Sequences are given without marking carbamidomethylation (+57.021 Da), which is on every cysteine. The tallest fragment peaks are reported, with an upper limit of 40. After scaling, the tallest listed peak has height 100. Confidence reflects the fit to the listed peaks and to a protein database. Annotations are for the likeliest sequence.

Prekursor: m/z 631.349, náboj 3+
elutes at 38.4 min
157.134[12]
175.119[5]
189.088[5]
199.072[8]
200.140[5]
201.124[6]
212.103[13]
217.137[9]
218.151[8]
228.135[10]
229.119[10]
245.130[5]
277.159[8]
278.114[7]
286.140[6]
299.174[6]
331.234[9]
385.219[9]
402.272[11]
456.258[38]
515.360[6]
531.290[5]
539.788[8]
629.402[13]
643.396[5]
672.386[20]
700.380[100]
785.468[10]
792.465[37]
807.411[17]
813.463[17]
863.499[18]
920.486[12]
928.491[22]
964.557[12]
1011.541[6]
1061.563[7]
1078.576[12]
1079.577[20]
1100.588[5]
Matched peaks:
mz,ion
218.15,y2
331.23,y3
402.27,y4
515.36,y5
629.40,y6
792.47,y7
863.50,y8
964.56,y9
1079.58,y10
385.22,b3
456.26,b4
277.16,b5²⁺
700.38,b6
813.46,b7
928.49,b8
1100.59,b10
200.14,y2-H2O
201.12,y2-NH3
1061.56,y10-H2O
531.29,y10-H2O²⁺
1011.54,b9-H2O
672.39,a6
785.47,a7
228.14,int NL
229.12,int LD
245.13,int PF
278.11,int YN
299.17,int NLA
Peptide: RLDAPFIDTAYNLALAK
Est. probability: 99%
PTMs: none
Monoisotopic mass: 1891.0203 Da
Bond coverage: 13 of 16
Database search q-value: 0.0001

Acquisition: Proteins were subjected to digestion with trypsin. Fragment ions were generated by HCD.